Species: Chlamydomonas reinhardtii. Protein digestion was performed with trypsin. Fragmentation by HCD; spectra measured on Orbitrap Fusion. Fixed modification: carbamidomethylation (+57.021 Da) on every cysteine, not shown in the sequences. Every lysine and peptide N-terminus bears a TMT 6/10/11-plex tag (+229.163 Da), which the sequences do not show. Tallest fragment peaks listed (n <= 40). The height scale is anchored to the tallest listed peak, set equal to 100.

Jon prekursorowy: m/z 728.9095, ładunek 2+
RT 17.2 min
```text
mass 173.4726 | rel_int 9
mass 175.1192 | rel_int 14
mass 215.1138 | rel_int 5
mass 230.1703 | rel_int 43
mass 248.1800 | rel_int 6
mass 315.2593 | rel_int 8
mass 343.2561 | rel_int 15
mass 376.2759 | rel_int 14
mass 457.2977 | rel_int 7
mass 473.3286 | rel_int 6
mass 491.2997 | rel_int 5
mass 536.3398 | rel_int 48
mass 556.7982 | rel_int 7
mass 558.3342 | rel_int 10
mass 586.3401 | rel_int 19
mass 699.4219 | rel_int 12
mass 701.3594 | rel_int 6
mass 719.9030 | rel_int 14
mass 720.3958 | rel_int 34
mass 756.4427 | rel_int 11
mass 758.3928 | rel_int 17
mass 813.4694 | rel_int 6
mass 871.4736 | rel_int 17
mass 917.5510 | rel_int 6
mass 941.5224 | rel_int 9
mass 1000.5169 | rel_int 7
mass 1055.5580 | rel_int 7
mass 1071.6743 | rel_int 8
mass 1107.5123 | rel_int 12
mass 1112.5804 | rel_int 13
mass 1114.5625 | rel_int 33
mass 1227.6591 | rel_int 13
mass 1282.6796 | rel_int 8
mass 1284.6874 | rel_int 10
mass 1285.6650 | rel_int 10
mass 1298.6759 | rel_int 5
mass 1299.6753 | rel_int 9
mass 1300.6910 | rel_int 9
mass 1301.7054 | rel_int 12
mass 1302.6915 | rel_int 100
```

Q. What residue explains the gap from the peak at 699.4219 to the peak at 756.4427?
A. The observed gap, 57.0208, agrees with the residue mass of glycine (G), 57.0215.

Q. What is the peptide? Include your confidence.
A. LNELGGQNGIGR
Estimated confidence: near certain
Other possibilities: nothing close

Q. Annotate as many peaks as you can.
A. 175.1192 = y1, 215.1138 = y2-NH3, 230.1703 = cleaved tag, 315.2593 = a1, 343.2561 = b1, 457.2977 = b2, 558.3342 = a3, 586.3401 = b3, 699.4219 = b4, 701.3594 = y7, 719.9030 = precursor-H2O²⁺, 720.3958 = precursor-NH3²⁺, 756.4427 = b5, 758.3928 = y8, 813.4694 = b6, 871.4736 = y9, 941.5224 = b7, 1000.5169 = y10, 1055.5580 = b8, 1112.5804 = b9, 1114.5625 = y11, 1282.6796 = b11

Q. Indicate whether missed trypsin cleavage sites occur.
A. Zero.

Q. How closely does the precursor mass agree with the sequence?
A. By calculation the m/z is 728.9071, which means an error of +3.3 ppm.

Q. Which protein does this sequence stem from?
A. argininosuccinate synthase (CHLRE_09g416050v5, A8J506), residues 284 to 295.

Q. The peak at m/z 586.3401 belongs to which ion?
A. m/z 586.3401 is assigned as b3, that is, the first 3 residues (LNE), charge 1+.